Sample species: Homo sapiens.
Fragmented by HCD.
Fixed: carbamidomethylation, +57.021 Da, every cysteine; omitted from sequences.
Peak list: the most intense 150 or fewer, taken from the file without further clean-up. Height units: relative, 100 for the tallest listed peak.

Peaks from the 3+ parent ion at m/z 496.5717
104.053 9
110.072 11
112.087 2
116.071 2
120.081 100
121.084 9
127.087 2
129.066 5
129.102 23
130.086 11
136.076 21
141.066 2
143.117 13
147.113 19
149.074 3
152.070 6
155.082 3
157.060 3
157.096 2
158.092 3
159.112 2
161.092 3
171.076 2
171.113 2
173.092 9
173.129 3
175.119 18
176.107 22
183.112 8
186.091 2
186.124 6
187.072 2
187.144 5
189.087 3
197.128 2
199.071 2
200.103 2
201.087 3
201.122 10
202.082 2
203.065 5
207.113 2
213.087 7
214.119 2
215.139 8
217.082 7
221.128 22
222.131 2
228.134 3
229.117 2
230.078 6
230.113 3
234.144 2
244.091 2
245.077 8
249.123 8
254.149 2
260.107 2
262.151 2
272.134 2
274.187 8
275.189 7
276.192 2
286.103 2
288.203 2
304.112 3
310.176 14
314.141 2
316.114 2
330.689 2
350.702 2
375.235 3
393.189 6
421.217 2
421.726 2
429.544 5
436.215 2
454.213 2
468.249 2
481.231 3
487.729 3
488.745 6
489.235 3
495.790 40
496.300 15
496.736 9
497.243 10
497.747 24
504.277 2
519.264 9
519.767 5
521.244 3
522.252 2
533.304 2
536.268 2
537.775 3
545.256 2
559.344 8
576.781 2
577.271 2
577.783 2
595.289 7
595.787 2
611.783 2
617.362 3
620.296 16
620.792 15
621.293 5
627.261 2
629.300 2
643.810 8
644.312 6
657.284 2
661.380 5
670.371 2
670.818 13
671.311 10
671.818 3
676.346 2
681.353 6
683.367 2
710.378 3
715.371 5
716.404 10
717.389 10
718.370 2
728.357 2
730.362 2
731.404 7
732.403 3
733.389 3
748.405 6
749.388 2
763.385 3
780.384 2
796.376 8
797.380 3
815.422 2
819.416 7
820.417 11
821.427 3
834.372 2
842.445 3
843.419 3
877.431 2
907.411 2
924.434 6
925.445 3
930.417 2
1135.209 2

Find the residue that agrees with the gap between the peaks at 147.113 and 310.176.
That is a gap of 163.063, so it matches tyrosine (Y) (residue mass 163.063).

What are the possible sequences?
FTSDLQDKNEYK
Confidence: 99%

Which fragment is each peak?
147.113 -> y1, 310.176 -> y2, 681.353 -> y5, 796.376 -> y6, 924.434 -> y7, 519.264 -> y8++, 576.781 -> y9++, 620.296 -> y10++, 670.818 -> y11++, 249.123 -> b2, 129.102 -> y1-H2O, 130.086 -> y1-NH3, 907.411 -> y7-NH3, 454.213 -> y7-NH3++, 611.783 -> y10-NH3++, 221.128 -> a2, 286.103 -> TSD-H2O internal, 304.112 -> TSD internal, 120.081 -> F immonium, 136.076 -> Y immonium, 121.084 -> F immonium M+1, 222.131 -> a2 M+1, 519.767 -> y8++ M+1, 797.380 -> y6 M+1, 925.445 -> y7 M+1